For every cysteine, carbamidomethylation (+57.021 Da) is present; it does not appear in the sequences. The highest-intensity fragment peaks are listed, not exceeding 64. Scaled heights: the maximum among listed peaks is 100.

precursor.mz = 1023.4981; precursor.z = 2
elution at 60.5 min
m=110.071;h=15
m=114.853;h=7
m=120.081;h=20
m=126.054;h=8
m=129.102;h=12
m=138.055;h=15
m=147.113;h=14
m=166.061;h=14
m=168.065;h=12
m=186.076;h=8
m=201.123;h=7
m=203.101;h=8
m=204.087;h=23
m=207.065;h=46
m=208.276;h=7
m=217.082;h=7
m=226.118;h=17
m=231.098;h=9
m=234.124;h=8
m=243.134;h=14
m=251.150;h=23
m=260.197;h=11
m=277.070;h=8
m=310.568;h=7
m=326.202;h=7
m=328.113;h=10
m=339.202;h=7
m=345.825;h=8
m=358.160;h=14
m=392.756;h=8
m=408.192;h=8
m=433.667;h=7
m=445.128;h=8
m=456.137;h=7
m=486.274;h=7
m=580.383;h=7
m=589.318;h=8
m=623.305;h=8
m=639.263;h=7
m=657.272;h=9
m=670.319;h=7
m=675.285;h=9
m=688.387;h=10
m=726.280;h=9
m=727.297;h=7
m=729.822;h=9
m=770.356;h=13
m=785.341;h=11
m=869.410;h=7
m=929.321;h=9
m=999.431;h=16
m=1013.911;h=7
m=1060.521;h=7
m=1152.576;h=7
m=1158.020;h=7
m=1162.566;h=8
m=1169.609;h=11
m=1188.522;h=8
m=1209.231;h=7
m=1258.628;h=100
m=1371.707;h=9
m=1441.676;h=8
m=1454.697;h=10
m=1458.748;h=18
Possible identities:
1. IEDTESLPTGWEVDVDLK	99%
Modifications: none
Chemical formula: C90H140N20O34
Matched intensity: 33%
Bonds covered: 10 of 17
Measured neutral mass: 2044.982 Da
Residues the ladder does not order: I1-E2, T4-E5, P8-T9, G10-E12, D14-D16
Matched peaks:
* 129.102 = y1-H2O
* 147.113 = y1
* 243.134 = b2
* 260.197 = y2
* 358.160 = b3
* 589.318 = y5
* 657.272 = b6-H2O
* 670.319 = int. PTGWEV
* 675.285 = b6
* 688.387 = y6
* 770.356 = b7-H2O
* 1060.521 = y9
* 1258.628 = y11
* 1371.707 = y12
* 1458.748 = y13

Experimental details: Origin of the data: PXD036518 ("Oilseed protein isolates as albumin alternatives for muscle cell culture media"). Sample details: organism: Brassica napus; material: rapeseed protein isolate; extract: alkaline extraction, acid precipitation, soluble at pH 7.2, ultrafiltration 3 kDa. Digest: trypsin. For these measurements the instrument was Orbitrap Exploris 480 and fragmentation was done by HCD.